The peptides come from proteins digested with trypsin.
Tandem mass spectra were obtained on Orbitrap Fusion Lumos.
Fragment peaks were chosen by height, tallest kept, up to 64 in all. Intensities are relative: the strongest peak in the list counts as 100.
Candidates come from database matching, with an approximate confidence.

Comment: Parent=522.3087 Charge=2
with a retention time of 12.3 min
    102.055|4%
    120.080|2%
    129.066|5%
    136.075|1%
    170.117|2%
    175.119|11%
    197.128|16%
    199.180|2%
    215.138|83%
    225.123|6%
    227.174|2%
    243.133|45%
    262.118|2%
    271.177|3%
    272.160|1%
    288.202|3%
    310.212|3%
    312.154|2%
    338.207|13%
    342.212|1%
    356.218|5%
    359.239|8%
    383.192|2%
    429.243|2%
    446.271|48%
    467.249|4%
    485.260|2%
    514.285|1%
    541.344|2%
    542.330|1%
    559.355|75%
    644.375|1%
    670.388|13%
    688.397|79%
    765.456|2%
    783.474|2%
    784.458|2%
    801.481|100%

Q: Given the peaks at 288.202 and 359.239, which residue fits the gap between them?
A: Difference 71.037, in line with alanine (A) (residue mass 71.037).

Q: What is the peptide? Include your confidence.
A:
* EILELSALR (near certain)

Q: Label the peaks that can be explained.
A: 102.055 is a1 | 175.119 is y1 | 199.180 is int IL-CO | 215.138 is a2 | 225.123 is b2-H2O | 227.174 is int IL | 243.133 is b2 | 271.177 is y2-NH3 | 272.160 is int LSA | 288.202 is y2 | 338.207 is b3-H2O | 342.212 is y3-NH3 | 356.218 is b3 | 359.239 is y3 | 429.243 is y4-NH3 | 446.271 is y4 | 467.249 is b4-H2O | 485.260 is b4 | 541.344 is y5-H2O | 542.330 is y5-NH3 | 559.355 is y5 | 670.388 is y6-H2O | 688.397 is y6 | 783.474 is y7-H2O | 784.458 is y7-NH3 | 801.481 is y7